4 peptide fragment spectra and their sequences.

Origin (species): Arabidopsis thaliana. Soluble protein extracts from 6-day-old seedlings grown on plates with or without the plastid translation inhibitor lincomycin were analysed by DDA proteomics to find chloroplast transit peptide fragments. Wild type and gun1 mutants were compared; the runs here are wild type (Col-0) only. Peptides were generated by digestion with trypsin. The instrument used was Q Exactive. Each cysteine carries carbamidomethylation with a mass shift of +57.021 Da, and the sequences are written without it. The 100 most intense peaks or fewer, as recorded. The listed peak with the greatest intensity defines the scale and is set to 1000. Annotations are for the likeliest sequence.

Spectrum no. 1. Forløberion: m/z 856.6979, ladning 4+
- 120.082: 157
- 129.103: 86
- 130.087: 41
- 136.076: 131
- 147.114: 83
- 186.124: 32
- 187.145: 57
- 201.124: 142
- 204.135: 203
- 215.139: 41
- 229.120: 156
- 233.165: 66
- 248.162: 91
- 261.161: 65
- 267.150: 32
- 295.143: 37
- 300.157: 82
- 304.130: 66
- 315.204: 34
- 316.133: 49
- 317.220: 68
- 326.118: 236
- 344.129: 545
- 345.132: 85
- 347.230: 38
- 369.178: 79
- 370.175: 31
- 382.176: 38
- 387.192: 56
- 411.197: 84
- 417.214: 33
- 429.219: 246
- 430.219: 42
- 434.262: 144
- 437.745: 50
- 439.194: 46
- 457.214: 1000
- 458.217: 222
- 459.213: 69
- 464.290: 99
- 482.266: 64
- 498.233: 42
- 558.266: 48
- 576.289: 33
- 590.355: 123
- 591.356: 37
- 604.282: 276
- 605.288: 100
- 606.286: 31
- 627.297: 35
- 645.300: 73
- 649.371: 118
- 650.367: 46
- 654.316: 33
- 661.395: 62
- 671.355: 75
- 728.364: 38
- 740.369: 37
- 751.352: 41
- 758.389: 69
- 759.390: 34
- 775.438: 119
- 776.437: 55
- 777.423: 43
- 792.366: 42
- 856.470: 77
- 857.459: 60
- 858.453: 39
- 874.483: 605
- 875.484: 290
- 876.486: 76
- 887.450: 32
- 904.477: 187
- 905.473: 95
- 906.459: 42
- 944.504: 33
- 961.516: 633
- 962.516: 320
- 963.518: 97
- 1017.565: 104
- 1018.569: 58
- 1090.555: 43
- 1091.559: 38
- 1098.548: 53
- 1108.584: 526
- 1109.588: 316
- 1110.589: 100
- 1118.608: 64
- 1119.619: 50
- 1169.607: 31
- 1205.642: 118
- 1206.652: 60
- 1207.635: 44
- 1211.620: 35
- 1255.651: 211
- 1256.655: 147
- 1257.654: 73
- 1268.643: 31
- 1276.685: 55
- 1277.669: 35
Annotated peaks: 147.114 (y1 +K), 248.162 (y2 +T), 347.230 (y3 +V), 434.262 (y4 +S), 590.355 (y6 +GV), 661.395 (y7 +A), 775.438 (y8 +N), 904.477 (y9 +E), 1017.565 (y10 +L), 1118.608 (y11 +T), 1205.642 (y12 +S), 1276.685 (y13 +A), 229.120 (b2 +DL), 300.157 (b3 +A), 387.192 (b4 +S), 728.364 (b8), 1098.548 (b11 +LQE), 1211.620 (b12 +L), 1268.643 (b13 +G), 129.103 (y1-H2O), 130.087 (y1-NH3), 887.450 (y9-NH3), 369.178 (b4-H2O), 482.266 (b5-H2O), 654.316 (b7-NH3), 201.124 (a2), 136.076 (imm Y), 591.356 (y6 isotope), 776.437 (y8 isotope), 905.473 (y9 isotope), 1018.569 (y10 isotope), 1119.619 (y11 isotope), 1206.652 (y12 isotope)
Assignment: DLASLGNGLQELGYTIVSTGGTASTLENAGVSVTK
Match confidence: secure, 99%
PTMs: none; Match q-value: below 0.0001; Neutral mass: 3422.762 Da; Order not fixed by the main ion series: D1-L2, L5-G8, L9-E11, Y14-T22, G30-V31

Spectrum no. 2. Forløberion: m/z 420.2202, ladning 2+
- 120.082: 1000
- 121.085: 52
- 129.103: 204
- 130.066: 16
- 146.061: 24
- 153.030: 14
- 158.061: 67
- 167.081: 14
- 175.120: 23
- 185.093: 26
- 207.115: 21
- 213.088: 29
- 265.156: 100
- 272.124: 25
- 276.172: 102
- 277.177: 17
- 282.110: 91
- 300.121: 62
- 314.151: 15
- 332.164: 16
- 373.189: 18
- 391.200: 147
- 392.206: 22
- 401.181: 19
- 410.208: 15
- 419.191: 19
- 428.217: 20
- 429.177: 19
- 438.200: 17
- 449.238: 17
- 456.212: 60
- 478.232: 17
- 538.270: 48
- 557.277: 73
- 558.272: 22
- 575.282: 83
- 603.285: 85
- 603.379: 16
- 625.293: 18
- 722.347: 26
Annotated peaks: 265.156 (y2 +FV), 449.238 (y4 +PS), 276.172 (b2 +FK), 391.200 (b3 +D), 575.282 (b5 +PS), 722.347 (b6 +F), 373.189 (b3-H2O), 557.277 (b5-H2O), 167.081 (internal PS-H2O), 185.093 (internal PS), 213.088 (internal DP), 282.110 (internal DPS-H2O), 300.121 (internal DPS), 314.151 (internal PSF-H2O), 332.164 (internal PSF), 428.217 (internal KDPS), 120.082 (imm F), 121.085 (imm F isotope), 277.177 (b2 isotope), 392.206 (b3 isotope)
Assignment: FKDPSFV
Match confidence: probable, 90%
PTMs: none; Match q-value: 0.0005; Neutral mass: 838.426 Da; Order not fixed by the main ion series: F1-K2, P4-S5

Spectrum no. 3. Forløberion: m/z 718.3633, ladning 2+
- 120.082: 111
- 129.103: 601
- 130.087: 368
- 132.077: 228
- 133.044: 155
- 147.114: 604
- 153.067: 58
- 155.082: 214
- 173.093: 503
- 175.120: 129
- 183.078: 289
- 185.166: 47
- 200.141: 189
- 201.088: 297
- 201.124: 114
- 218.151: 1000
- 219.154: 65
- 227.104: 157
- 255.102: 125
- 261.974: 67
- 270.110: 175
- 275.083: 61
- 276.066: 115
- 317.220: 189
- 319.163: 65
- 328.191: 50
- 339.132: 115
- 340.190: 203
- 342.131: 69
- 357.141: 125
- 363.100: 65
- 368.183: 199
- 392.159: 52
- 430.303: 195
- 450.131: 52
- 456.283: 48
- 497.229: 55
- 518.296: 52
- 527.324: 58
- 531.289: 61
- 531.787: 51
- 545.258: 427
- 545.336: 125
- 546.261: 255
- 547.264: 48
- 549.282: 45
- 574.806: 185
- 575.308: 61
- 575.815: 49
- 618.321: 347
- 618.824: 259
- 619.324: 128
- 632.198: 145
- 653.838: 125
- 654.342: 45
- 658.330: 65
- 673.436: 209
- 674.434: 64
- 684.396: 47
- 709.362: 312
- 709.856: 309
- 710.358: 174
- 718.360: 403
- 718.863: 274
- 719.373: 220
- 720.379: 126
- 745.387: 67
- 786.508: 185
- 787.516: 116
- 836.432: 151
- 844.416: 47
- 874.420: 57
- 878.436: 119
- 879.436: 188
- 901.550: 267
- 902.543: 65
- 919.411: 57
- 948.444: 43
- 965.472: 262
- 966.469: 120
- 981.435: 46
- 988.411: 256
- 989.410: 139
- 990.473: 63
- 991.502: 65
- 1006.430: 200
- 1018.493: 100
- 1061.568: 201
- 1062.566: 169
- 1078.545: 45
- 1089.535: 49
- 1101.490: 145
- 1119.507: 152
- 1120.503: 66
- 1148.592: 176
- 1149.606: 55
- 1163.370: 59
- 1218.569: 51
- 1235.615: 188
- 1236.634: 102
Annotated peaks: 147.114 (y1 +K), 218.151 (y2 +A), 317.220 (y3 +V), 430.303 (y4 +L), 545.336 (y5 +D), 673.436 (y6 +K), 786.508 (y7 +L), 901.550 (y8 +D), 1061.568 (y9 +C), 531.289 (y9++), 1148.592 (y10 +S), 574.806 (y10++), 1235.615 (y11 +S), 618.321 (y11++), 653.838 (y12++ +A), 201.088 (b2 +EA), 1006.430 (b9), 1119.507 (b10 +L), 1218.569 (b11 +V), 129.103 (y1-H2O), 130.087 (y1-NH3), 200.141 (y2-H2O), 201.124 (y2-NH3), 527.324 (y5-H2O), 183.078 (b2-H2O), 270.110 (b3-H2O), 357.141 (b4-H2O), 632.198 (b6-H2O), 988.411 (b9-H2O), 1101.490 (b10-H2O), 173.093 (a2), 709.362 (parent-H2O++), 718.360 (parent++), 276.066 (internal CD), 328.191 (internal DLV), 363.100 (internal SCD), 450.131 (internal SSCD), 456.283 (internal KDLV), 133.044 (imm C(cam)), 219.154 (y2 isotope), 531.787 (y9++ isotope), 575.308 (y10++ isotope), 575.815 (y10++ 2nd isotope), 618.824 (y11++ isotope), 619.324 (y11++ 2nd isotope), 654.342 (y12++ isotope), 674.434 (y6 isotope), 718.863 (parent++ isotope), 787.516 (y7 isotope), 989.410 (b9-H2O isotope), 1062.566 (y9 isotope), 1120.503 (b10 isotope)
Assignment: EASSCDLKDLVAK
Match confidence: secure, 99%
PTMs: only the fixed ones; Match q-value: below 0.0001; Neutral mass: 1434.712 Da; Order not fixed by the main ion series: none

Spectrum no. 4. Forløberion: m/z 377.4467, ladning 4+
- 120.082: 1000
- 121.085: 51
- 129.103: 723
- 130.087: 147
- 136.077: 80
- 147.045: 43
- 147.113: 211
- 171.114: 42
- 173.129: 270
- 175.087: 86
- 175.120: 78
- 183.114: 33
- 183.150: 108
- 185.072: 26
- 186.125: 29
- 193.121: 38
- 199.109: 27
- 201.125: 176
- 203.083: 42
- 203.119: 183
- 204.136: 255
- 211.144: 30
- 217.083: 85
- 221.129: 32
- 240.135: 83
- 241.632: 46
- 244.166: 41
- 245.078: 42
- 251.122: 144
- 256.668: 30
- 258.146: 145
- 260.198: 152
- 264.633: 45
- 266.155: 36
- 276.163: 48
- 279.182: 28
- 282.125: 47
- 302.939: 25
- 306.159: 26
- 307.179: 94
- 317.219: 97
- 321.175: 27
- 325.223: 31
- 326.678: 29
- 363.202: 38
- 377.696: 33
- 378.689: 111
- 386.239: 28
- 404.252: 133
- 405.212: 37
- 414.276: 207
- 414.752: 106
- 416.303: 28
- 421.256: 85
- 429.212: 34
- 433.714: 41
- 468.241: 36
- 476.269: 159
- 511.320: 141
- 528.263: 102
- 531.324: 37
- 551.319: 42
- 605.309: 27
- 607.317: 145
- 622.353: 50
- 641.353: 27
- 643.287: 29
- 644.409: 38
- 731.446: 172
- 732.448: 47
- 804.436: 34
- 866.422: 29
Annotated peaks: 147.113 (y1 +K), 404.252 (y3 +KE), 551.319 (y4 +F), 276.163 (y4++), 622.353 (y5 +A), 866.422 (y7 +DE), 433.714 (y7++), 528.263 (b4), 264.633 (b4++), 641.353 (b5 +L), 321.175 (b5++), 129.103 (y1-H2O), 130.087 (y1-NH3), 258.146 (y2-H2O), 386.239 (y3-H2O), 405.212 (internal FKE), 120.082 (imm F), 121.085 (imm F isotope)
Assignment: HKFDLDEAFKEK
Match confidence: secure, 99%
PTMs: none; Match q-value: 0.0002; Neutral mass: 1505.758 Da; Order not fixed by the main ion series: H1-D4, D6-E7, K10-E11